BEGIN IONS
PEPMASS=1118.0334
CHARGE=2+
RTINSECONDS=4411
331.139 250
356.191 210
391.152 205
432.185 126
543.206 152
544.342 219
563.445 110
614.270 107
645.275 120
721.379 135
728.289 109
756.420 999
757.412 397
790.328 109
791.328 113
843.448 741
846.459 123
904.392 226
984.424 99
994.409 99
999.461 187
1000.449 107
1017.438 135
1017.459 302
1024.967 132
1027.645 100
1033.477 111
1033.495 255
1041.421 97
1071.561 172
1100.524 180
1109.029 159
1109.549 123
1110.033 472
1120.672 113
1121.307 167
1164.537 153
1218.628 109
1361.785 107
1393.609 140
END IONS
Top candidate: AVC(+57.02)TETGANLFDLSPDNLLGK (0.90)
Mods: carbamidomethylation on C3; Molecular formula: C96H155N25O34S; Monoisotopic mass: 2234.0889 Da; Error: -16.4 ppm; Share of listed intensity explained: 53%; Cleavages seen: 9 of 20; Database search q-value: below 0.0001; Precursor neutral mass: 2234.052 Da; Residues whose order the peaks leave open: A1-C3, E5-A8, D12-L13, P15-D16, N17-K21
Ion assignments: 756.420 y7, 843.448 y8, 1017.459 b10, 331.139 b3, 904.392 b9, 544.342 y5, 356.191 internal-GANL, 999.461 b10-18, 1071.561 y10, 1109.029 precursor-18^2+, 1164.537 b11, 432.185 b4, 1109.549 precursor-17^2+, 790.328 b8, 1218.628 y11, 1000.449 b10-17

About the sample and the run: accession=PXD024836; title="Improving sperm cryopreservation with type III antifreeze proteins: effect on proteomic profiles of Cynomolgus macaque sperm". Conditions of this sample: organism: Macaca fascicularis; material: sperm. Cleavage enzyme: trypsin. The experiment used timsTOF Pro as its mass spectrometer.